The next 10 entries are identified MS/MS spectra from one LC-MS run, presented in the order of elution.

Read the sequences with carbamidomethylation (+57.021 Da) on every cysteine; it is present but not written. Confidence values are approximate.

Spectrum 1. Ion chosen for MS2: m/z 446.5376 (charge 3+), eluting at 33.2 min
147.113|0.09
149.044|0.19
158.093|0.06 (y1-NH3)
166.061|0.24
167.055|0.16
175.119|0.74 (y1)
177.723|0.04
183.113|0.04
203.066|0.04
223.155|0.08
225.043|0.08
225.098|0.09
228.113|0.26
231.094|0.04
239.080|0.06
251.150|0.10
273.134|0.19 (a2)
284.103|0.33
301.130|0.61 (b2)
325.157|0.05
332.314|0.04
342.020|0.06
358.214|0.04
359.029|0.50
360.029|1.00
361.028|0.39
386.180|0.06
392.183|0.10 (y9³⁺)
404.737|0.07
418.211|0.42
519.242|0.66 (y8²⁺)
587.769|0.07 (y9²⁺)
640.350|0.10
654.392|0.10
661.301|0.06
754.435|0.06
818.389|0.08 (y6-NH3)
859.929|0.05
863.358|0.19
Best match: YHSDFNRQDR
Assignment confidence: 90%
Alternatives: none

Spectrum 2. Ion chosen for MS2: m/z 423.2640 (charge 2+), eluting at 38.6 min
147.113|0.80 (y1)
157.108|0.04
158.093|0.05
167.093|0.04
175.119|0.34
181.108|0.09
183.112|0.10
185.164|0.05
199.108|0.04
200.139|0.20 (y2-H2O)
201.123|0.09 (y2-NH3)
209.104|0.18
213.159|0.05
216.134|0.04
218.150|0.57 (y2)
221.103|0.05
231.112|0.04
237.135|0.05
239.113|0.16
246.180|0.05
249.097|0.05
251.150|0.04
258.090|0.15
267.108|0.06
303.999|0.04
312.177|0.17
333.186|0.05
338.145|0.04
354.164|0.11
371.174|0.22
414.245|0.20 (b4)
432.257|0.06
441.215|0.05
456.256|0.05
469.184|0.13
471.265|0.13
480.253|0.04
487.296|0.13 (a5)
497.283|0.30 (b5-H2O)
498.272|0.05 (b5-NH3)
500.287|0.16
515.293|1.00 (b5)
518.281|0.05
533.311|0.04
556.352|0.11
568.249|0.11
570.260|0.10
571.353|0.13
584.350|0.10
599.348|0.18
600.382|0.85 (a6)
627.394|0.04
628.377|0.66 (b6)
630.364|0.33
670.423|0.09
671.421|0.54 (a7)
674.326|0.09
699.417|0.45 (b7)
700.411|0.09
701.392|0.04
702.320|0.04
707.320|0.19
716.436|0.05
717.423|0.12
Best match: RGSLTIAK
Assignment confidence: 90%
Alternatives: none

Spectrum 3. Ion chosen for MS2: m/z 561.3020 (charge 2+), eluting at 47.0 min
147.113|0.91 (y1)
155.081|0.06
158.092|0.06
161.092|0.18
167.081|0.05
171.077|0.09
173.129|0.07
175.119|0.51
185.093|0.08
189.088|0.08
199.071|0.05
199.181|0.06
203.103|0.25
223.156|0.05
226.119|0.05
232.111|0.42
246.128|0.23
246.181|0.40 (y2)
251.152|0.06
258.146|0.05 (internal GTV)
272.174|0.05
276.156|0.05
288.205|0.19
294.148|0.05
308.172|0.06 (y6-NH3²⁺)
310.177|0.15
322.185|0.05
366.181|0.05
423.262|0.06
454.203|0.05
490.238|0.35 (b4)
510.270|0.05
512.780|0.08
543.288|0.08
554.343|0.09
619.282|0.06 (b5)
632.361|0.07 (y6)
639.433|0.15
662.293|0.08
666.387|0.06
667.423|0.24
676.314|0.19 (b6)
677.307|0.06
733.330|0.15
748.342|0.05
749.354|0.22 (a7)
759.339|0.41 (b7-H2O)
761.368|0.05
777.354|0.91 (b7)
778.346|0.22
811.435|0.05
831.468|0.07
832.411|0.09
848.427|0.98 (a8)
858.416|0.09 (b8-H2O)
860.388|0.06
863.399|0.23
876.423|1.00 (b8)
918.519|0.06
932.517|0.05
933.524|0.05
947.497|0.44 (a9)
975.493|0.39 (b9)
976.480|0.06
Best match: RFADEGTVVK
Assignment confidence: 99%
Alternatives: none

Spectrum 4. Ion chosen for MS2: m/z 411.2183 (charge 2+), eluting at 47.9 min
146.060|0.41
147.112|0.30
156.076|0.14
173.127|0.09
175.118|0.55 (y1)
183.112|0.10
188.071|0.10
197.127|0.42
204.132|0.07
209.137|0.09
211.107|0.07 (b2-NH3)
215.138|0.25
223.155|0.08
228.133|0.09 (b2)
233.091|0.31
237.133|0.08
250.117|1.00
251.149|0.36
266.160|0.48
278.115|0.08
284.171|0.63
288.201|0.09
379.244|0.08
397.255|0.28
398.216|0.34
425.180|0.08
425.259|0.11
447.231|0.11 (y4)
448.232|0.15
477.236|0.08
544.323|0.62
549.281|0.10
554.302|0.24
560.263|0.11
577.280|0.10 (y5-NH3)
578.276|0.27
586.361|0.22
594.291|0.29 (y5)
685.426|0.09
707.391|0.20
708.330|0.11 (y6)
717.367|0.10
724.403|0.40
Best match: LNFSGQR
Assignment confidence: 90%
Alternatives: none

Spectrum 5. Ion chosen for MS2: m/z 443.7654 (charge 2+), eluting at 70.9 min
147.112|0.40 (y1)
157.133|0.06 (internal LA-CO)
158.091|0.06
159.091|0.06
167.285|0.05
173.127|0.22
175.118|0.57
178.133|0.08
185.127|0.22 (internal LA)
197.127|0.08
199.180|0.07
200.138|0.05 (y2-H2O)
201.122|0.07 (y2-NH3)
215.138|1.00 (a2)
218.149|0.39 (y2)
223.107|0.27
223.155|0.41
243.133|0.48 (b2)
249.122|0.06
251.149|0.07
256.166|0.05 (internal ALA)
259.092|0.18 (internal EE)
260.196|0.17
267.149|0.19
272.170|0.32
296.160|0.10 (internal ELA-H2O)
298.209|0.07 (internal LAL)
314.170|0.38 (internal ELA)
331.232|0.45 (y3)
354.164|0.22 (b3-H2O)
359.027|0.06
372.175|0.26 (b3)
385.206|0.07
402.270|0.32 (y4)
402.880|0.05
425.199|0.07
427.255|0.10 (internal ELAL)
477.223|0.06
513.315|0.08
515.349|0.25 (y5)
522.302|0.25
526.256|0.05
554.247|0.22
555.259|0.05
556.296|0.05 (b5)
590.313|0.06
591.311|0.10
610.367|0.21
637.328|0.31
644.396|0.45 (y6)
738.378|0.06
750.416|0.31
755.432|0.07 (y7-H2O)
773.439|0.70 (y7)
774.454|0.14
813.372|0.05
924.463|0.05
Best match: IEELALAK
Assignment confidence: 95%
Alternatives: none

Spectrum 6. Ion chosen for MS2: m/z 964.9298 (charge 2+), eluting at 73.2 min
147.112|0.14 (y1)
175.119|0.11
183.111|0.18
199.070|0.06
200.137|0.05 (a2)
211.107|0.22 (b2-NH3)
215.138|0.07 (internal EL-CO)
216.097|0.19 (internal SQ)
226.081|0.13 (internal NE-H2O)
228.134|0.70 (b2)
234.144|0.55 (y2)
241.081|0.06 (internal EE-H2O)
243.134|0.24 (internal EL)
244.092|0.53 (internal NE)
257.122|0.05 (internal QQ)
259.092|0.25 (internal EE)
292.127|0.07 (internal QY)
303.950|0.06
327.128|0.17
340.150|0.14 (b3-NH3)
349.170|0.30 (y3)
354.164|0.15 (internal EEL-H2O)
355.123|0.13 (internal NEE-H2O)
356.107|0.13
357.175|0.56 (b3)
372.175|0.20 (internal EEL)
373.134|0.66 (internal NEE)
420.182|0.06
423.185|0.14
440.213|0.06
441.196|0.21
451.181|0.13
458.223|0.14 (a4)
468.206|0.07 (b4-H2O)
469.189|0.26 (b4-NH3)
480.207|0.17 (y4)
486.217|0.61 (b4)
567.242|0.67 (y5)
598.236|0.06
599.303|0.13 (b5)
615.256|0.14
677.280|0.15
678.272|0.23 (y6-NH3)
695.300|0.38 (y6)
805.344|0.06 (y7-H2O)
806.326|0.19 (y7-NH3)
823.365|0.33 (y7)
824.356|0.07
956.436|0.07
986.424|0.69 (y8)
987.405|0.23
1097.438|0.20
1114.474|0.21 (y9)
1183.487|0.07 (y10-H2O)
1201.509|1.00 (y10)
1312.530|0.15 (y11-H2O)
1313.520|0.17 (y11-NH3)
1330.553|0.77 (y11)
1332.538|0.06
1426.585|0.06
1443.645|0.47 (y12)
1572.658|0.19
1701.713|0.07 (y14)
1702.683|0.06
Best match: INEELESQYQQSMDSK
Assignment confidence: 99%
Alternatives: none

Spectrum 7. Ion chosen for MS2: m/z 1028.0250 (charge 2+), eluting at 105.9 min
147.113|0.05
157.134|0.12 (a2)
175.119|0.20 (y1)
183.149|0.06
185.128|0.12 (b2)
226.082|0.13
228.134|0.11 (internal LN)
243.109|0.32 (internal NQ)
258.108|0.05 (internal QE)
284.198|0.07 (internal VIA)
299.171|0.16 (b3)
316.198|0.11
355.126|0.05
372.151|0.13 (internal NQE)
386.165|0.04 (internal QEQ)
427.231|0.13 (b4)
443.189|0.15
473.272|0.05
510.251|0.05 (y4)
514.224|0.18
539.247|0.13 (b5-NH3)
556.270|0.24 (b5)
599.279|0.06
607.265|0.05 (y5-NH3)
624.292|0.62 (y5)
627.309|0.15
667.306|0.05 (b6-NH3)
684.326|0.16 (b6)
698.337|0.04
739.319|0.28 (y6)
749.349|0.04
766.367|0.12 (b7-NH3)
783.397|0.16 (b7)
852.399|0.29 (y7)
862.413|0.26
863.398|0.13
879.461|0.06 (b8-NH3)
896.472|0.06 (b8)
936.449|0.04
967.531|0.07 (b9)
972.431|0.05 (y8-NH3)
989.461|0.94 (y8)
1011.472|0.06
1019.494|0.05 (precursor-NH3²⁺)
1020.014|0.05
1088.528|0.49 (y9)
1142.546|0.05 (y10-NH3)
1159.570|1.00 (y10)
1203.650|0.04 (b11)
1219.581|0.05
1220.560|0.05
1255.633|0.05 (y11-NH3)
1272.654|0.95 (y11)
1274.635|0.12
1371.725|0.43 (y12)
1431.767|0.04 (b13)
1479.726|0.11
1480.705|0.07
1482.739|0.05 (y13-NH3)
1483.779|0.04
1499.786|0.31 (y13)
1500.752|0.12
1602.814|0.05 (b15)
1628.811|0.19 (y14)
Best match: ALNQEQVIAVHIDNGFMR
Assignment confidence: 99%
Alternatives: none

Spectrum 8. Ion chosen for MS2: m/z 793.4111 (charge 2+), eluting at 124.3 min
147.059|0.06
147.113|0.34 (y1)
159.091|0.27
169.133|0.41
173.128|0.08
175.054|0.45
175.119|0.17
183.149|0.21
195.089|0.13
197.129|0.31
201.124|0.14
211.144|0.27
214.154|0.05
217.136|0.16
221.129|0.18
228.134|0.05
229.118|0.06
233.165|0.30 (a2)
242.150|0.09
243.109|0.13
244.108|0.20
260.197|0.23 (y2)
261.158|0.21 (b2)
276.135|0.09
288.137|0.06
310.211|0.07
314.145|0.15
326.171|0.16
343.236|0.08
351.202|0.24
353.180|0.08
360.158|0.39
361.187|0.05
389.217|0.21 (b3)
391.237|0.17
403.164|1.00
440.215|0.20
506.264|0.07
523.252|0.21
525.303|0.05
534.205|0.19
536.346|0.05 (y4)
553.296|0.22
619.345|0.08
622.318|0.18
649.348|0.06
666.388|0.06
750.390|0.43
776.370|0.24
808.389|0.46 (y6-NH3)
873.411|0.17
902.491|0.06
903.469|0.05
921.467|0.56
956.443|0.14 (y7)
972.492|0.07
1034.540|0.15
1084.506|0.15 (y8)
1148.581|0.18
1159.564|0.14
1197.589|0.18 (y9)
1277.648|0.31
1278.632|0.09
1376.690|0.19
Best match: LFQLQMCEYLIK
Assignment confidence: 99%
Alternatives: none

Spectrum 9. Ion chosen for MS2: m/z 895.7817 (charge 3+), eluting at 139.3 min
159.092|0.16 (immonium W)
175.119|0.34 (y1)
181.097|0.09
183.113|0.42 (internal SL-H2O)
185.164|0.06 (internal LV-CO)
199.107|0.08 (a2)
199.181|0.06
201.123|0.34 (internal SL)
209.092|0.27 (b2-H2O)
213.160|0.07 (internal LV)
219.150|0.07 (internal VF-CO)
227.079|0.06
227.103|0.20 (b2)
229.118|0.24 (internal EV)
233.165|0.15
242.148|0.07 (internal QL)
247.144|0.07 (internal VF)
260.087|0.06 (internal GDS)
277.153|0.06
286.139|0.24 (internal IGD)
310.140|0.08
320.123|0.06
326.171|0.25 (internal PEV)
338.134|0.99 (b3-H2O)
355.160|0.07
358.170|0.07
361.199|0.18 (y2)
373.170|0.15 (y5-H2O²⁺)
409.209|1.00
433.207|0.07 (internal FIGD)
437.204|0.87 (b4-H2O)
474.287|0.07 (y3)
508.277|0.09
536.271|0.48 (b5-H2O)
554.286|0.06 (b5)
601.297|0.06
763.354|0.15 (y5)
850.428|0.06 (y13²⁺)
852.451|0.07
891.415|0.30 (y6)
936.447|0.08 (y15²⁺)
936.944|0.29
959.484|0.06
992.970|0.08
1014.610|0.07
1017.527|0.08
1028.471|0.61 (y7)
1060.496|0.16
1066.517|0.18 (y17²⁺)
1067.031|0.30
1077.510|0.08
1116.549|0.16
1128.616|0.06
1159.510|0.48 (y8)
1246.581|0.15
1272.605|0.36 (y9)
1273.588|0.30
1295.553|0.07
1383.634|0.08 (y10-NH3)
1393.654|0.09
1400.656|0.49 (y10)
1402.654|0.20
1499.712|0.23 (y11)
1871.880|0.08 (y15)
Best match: EPEVVFIGDSLVQLMHQCEIWR
Assignment confidence: 99%
Alternatives: none

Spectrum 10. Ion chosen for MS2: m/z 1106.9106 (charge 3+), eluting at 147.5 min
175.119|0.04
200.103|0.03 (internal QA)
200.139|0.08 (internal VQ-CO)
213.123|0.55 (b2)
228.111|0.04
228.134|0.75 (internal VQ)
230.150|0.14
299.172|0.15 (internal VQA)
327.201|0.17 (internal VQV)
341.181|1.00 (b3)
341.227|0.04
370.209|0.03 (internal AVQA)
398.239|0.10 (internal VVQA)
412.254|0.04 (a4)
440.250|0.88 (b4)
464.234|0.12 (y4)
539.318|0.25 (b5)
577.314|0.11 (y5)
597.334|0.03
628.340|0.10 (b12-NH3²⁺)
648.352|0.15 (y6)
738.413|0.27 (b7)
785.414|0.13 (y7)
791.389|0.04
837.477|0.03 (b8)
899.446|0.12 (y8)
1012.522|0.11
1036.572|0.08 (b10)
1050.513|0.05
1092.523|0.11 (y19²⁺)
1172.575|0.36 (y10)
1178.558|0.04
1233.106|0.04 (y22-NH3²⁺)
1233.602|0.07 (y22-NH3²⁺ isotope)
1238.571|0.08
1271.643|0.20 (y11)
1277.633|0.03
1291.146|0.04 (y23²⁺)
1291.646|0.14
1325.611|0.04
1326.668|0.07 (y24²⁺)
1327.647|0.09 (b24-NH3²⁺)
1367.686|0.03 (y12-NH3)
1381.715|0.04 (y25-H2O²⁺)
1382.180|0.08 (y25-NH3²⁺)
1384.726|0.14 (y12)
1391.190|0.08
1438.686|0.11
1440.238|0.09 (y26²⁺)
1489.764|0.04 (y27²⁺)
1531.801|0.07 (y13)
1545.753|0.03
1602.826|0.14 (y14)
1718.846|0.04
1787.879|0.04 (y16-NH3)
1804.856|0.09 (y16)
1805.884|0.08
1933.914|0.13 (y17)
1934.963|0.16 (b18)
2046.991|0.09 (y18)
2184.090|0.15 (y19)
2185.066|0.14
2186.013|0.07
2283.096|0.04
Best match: (+42.01)-AVQVVQAVQAVHLESDAFLVCLNHALSTEK
Assignment confidence: 99%
Alternatives: none

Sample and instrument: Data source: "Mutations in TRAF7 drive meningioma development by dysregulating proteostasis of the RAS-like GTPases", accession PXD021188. Species: Homo sapiens. The study asks how loss of the E3 ubiquitin ligase TRAF7, mutated in meningioma, rewires the proteome of primary meningeal cells. These shotgun proteome runs likely compare TRAF7 knockdown (shTRAF7) with GFP control knockdown (shGFP), in triplicate. Tryptic digests of meningeal cells; about 3 µg peptides on an Ultimate 3000 RSLCnano with in-house C18 column and 140 min gradient, coupled to a Q Exactive HF; data-dependent top-16 acquisition, positive mode, HCD. Proteins were proteolysed with trypsin. Spectrometer: Q Exactive HF.